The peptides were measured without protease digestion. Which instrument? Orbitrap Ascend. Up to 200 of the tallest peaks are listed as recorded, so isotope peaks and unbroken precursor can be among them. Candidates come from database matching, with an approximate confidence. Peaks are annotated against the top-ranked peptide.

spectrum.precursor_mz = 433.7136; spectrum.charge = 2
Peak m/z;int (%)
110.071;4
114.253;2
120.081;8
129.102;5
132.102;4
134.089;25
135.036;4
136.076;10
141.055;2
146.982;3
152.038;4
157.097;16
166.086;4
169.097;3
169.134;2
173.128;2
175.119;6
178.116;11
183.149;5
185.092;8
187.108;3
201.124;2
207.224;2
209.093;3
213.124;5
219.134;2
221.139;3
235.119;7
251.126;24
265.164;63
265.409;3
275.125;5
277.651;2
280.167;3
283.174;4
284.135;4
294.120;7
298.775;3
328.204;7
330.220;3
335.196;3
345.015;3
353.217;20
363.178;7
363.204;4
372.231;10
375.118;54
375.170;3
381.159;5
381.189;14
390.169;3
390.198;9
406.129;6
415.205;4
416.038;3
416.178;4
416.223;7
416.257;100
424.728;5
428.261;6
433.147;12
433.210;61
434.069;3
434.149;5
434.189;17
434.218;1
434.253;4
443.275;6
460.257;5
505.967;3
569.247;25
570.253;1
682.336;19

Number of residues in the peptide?
Peptide length = 9 residues.

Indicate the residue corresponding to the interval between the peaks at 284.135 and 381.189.
The residue matching the gap of 97.054 is proline (P), residue mass 97.053.

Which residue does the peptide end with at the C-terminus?
Alanine, symbol A.

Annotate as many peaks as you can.
284.135 (y3 +HGA), 381.189 (y4 +P), 569.247 (y6 +GM), 682.336 (y7 +L), 390.198 (y8²⁺ +P), 185.092 (b2 +SP), 363.178 (y4-H2O), 280.167 (b3-H2O), 157.097 (a2), 110.071 (H immonium), 570.253 (y6 13C)

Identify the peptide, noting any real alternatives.
SPLGMPHGA
Probability correct: 0.99
Not ruled out: none close